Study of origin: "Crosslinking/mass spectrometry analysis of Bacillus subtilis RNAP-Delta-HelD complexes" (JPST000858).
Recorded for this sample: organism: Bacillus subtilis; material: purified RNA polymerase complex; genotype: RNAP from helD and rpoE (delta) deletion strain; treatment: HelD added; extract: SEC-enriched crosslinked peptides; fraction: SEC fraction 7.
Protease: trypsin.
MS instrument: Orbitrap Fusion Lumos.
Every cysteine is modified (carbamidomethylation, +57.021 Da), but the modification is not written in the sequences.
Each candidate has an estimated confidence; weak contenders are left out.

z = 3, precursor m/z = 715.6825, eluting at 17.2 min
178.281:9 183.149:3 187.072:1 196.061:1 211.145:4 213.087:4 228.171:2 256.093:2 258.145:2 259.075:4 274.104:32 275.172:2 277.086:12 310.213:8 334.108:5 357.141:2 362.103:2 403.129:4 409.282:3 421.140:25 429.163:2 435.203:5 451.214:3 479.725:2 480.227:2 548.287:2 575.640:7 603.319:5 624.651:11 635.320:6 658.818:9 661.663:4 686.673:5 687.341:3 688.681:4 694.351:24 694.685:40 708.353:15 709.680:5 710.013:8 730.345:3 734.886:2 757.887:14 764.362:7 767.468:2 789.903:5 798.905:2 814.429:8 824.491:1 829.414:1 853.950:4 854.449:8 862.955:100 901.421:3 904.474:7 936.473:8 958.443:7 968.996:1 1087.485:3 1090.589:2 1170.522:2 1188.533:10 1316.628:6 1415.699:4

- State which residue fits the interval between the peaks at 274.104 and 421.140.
  The match is methionine (M) with oxidation: gap 147.036, residue mass 147.035.

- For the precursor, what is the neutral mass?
  A neutral mass of 2144.026 Da follows from (m/z − 1.00728) × 3.

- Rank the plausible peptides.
  SGEM[+15.9949]PLVVKTEGHESLCQK [99%]

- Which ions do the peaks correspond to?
  183.15 [int. PL-CO] | 187.07 [int. GE] | 211.15 [int. PL] | 228.17 [int. VK] | 256.09 [b3-H2O] | 258.15 [y2-NH3] | 259.08 [int. EM[+15.9949]-H2O] | 274.10 [b3] | 275.17 [y2] | 277.09 [int. EM[+15.9949]] | 310.21 [int. PLV] | 334.11 [int. GEM[+15.9949]] | 357.14 [b4-CH4SO] | 403.13 [b4-H2O] | 409.28 [int. PLVV] | 421.14 [b4] | 435.20 [y3] | 451.21 [y7 2+] | 479.73 [y8 2+] | 480.23 [y8 2+ 13C] | 548.29 [y4] | 624.65 [y16 3+] | 635.32 [y5] | 658.82 [y11 2+] | 686.67 [y18 3+] | 694.35 [precursor-CH4SO 3+] | 694.69 [precursor-CH4SO 3+ 13C] | 708.35 [y12 2+] | 709.68 [precursor-H2O 3+] | 710.01 [precursor-NH3 3+] | 730.35 [b7] | 757.89 [y13 2+] | 764.36 [y6] | 814.43 [y14 2+] | 829.41 [b8] | 853.95 [y15-H2O 2+] | 854.45 [y15-NH3 2+] | 862.96 [y15 2+] | 901.42 [y7] | 904.47 [y16-CH4SO 2+] | 936.47 [y16 2+] | 958.44 [y8] | 1087.49 [y9] | 1170.52 [y10-H2O] | 1188.53 [y10] | 1316.63 [y11] | 1415.70 [y12]